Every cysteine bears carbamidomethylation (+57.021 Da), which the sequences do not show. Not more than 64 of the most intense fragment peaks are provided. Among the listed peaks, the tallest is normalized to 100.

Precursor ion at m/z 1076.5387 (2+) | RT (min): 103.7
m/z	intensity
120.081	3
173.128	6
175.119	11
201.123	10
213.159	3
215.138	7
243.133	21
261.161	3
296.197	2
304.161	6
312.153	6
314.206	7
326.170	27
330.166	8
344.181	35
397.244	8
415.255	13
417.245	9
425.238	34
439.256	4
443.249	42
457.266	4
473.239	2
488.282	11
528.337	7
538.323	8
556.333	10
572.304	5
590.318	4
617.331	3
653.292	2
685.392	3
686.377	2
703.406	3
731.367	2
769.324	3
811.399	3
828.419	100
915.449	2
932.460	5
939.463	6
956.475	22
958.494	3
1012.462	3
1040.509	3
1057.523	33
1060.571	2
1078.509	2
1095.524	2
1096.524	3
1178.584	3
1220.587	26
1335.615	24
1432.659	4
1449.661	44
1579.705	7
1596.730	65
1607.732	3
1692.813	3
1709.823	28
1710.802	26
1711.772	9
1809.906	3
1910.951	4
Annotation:
- 120.081: imm F
- 173.128: internal-TV-CO
- 175.119: y1
- 201.123: internal-TV
- 213.159: internal-VI
- 215.138: a2
- 243.133: b2
- 261.161: internal-IF
- 296.197: internal-TVI-H2O
- 304.161: y2
- 312.153: internal-ETV-H2O
- 314.206: internal-TVI
- 326.170: b3-H2O
- 330.166: internal-ETV
- 344.181: b3
- 415.255: a4
- 417.245: y3
- 425.238: b4-H2O
- 443.249: b4
- 488.282: y4
- 528.337: a5
- 538.323: b5-H2O
- 556.333: b5
- 685.392: b6-H2O
- 703.406: b6
- 731.367: y6
- 811.399: y7-NH3
- 828.419: y7
- 915.449: b8-NH3
- 956.475: y8
- 1057.523: y9
- 1078.509: b9-NH3
- 1095.524: b9
- 1096.524: b9 M+1
- 1220.587: y10
- 1335.615: y11
- 1449.661: y12
- 1579.705: y13-NH3
- 1596.730: y13
- 1709.823: y14
Rank 1: IETVIFNDYTQPNEALER (prob. 0.90)
Elemental formula: C95H146N24O33; Monoisotopic mass: 2151.0484 Da; Intensity explained: 85%; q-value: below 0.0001; Precursor neutral mass: 2151.063 Da

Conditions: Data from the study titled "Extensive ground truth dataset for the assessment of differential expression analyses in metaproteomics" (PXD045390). Digestion protease: trypsin. Precursors were fragmented using HCD; instrument: Orbitrap Exploris 480.